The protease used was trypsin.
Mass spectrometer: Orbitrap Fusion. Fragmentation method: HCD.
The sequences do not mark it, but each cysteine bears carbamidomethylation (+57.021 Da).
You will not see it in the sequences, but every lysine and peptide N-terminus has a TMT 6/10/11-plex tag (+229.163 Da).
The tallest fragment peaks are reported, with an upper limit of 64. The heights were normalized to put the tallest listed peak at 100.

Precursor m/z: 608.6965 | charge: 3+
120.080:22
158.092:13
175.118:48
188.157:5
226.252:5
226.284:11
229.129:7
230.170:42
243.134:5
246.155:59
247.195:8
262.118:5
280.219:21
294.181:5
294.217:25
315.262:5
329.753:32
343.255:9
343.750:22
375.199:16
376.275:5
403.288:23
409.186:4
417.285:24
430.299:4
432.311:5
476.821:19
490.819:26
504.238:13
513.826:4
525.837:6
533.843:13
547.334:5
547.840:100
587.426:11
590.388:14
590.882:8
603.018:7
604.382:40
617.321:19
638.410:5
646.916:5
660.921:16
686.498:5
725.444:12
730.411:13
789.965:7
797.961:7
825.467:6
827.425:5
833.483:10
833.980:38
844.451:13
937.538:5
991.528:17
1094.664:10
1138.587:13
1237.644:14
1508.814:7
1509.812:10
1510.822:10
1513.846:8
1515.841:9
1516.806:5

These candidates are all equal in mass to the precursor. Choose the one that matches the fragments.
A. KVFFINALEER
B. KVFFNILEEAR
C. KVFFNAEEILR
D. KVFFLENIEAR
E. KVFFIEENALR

KVFFNILEEAR, labeled B. A count of matched b and y ions gives 13 for A, 21 for B, 14 for C, 15 for D and 11 for E.

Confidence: 99%
Peak labels: 120.08 (immonium F), 158.09 (y_1-NH3), 175.12 (y_1), 229.13 (y_2-NH3), 230.17 (whole tag), 243.13 (int. LE), 246.16 (y_2), 262.12 (int. FN), 294.22 (b_1 2+), 343.75 (b_2 2+), 375.20 (y_3), 409.19 (int. FFN), 417.29 (b_3 2+), 490.82 (b_4 2+), 504.24 (y_4), 547.84 (b_5 2+), 587.43 (b_1), 603.02 (precursor-NH3 3+), 604.38 (b_6 2+), 617.32 (y_5), 660.92 (b_7 2+), 686.50 (b_2), 725.44 (b_8 2+), 730.41 (y_6), 789.97 (b_9 2+), 827.43 (y_7-NH3), 844.45 (y_7), 1094.66 (b_5), 1138.59 (y_9), 1237.64 (y_10)